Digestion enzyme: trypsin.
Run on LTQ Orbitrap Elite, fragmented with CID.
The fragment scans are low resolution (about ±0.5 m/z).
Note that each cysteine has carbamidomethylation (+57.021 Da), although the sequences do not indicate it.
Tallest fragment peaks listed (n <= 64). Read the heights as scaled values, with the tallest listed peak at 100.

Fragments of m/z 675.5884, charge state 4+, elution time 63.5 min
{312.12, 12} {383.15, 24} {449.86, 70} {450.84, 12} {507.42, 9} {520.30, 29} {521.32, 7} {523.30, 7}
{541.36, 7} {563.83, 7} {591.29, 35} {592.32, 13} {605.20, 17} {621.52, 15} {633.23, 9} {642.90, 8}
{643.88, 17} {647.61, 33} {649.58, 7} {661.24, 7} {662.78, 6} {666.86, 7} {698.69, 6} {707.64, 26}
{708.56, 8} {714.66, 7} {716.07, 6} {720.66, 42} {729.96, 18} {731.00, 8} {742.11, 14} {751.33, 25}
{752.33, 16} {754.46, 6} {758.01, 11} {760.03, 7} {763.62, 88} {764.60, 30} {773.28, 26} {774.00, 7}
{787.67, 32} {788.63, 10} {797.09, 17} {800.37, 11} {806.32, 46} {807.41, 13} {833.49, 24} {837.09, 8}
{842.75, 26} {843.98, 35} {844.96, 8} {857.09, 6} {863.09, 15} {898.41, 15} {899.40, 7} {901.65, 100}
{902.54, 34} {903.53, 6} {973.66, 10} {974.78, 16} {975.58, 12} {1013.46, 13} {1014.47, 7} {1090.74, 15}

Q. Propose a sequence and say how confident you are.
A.
1. LGLKEGRPFSGVTACLDFCAHAHR | 99%

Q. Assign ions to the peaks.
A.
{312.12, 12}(y2) {383.15, 24}(y3) {449.86, 70}(y7++) {450.84, 12}(n/a) {507.42, 9}(y8++) {520.30, 29}(y4) {521.32, 7}(y4 isotope) {523.30, 7}(b5-H2O)
{541.36, 7}(b5) {563.83, 7}(y9++) {591.29, 35}(y5) {592.32, 13}(y5 isotope) {605.20, 17}(n/a) {621.52, 15}(b12++) {633.23, 9}(n/a) {642.90, 8}(n/a)
{643.88, 17}(n/a) {647.61, 33}(n/a) {649.58, 7}(y17+++) {661.24, 7}(n/a) {662.78, 6}(n/a) {666.86, 7}(n/a) {698.69, 6}(n/a) {707.64, 26}(b14++)
{708.56, 8}(n/a) {714.66, 7}(n/a) {716.07, 6}(n/a) {720.66, 42}(y19+++) {729.96, 18}(y12++) {731.00, 8}(n/a) {742.11, 14}(n/a) {751.33, 25}(y6)
{752.33, 16}(y6 isotope) {754.46, 6}(b7) {758.01, 11}(n/a) {760.03, 7}(n/a) {763.62, 88}(y20+++) {764.60, 30}(n/a) {773.28, 26}(b21+++) {774.00, 7}(n/a)
{787.67, 32}(b15++) {788.63, 10}(n/a) {797.09, 17}(n/a) {800.37, 11}(n/a) {806.32, 46}(y21+++) {807.41, 13}(n/a) {833.49, 24}(b8-H2O) {837.09, 8}(n/a)
{842.75, 26}(n/a) {843.98, 35}(b16++ or y22+++) {844.96, 8}(n/a) {857.09, 6}(n/a) {863.09, 15}(n/a) {898.41, 15}(y7) {899.40, 7}(y7 isotope) {901.65, 100}(b17++)
{902.54, 34}(n/a) {903.53, 6}(n/a) {973.66, 10}(y17++) {974.78, 16}(n/a) {975.58, 12}(n/a) {1013.46, 13}(y8) {1014.47, 7}(y8 isotope) {1090.74, 15}(b20++)

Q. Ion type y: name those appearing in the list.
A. y2, y3, y4, y5, y6, y7, y8, y9, y12, y17, y19, y20 and y21.

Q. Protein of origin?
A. Methylcytosine dioxygenase TET2 (TET2, Q6N021), residues 1360 to 1383.

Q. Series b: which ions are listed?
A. b5, b7, b12, b14, b15, b17, b20 and b21.

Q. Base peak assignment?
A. The m/z 901.65 peak is b17++, meaning the first 17 residues (LGLKEGRPFSGVTACLD), charge 2+.